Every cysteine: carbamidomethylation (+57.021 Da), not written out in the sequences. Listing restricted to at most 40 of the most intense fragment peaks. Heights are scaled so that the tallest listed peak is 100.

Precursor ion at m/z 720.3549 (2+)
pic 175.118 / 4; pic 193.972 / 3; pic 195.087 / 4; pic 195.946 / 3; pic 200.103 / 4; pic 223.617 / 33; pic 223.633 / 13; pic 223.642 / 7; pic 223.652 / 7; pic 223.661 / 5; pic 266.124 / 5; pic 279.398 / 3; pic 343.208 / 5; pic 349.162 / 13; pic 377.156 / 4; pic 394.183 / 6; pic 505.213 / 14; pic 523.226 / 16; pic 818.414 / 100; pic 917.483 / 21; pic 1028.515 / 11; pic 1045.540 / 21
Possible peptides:
1. EAGHQVPSYQPAR (prob. 0.90)
Modified residues: none; Elemental formula: C62H94N20O20; Calculated mass: 1438.6953 Da; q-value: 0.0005; Observed mass: 1438.695 Da; Order not shown by the fragments: E1-H4, P7-Q10, P11-A12
Assignments: 175.118 (y1), 195.087 (internal GH), 266.124 (internal HQ), 343.208 (y3), 377.156 (b4-H2O), 394.183 (internal AGHQ), 505.213 (b5-H2O), 523.226 (b5), 818.414 (y7), 917.483 (y8), 1028.515 (y9-NH3), 1045.540 (y9)

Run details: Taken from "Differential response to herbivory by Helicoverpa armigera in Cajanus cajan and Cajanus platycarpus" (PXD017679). The analysed material came from Cajanus cajan. The sample: material: leaf. Protease: trypsin. Mass spectrometer: Q Exactive HF.